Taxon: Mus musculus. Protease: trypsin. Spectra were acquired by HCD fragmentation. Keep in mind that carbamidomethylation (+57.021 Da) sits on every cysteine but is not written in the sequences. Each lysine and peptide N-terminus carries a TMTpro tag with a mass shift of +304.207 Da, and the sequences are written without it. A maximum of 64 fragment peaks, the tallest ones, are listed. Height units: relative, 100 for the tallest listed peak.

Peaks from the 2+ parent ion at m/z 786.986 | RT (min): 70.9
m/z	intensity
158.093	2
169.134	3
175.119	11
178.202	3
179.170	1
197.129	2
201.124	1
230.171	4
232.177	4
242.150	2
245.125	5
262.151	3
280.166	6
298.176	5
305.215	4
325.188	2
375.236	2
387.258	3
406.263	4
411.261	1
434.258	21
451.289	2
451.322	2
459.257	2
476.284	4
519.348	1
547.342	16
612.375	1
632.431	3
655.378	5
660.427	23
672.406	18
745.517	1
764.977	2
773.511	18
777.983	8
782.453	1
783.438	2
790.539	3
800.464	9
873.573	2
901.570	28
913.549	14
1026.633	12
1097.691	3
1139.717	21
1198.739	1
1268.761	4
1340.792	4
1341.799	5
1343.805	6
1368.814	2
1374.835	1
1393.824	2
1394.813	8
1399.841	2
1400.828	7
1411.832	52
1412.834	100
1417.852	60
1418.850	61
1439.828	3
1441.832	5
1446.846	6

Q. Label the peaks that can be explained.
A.
* 175.119 = y1
* 262.151 = y2
* 375.236 = y3
* 476.284 = y4
* 672.406 = y6
* 800.464 = y7
* 913.549 = y8
* 1026.633 = y9
* 1139.717 = y10
* 434.258 = b1
* 547.342 = b2
* 660.427 = b3
* 773.511 = b4
* 901.570 = b5
* 1097.691 = b7
* 1198.739 = b8
* 158.093 = y1-NH3
* 245.125 = y2-NH3
* 459.257 = y4-NH3
* 655.378 = y6-NH3
* 782.453 = y7-H2O
* 783.438 = y7-NH3
* 406.263 = a1
* 519.348 = a2
* 632.431 = a3
* 745.517 = a4
* 873.573 = a5
* 777.983 = prec-H2O 2+
* 280.166 = int. PVT-H2O
* 298.176 = int. PVT
* 325.188 = int. QPV
* 411.261 = int. PVTI
* 305.215 = intact tag

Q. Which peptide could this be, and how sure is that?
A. ELLLQPVTISR 0.99

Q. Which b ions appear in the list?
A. b1, b2, b3, b4, b5, b7 and b8.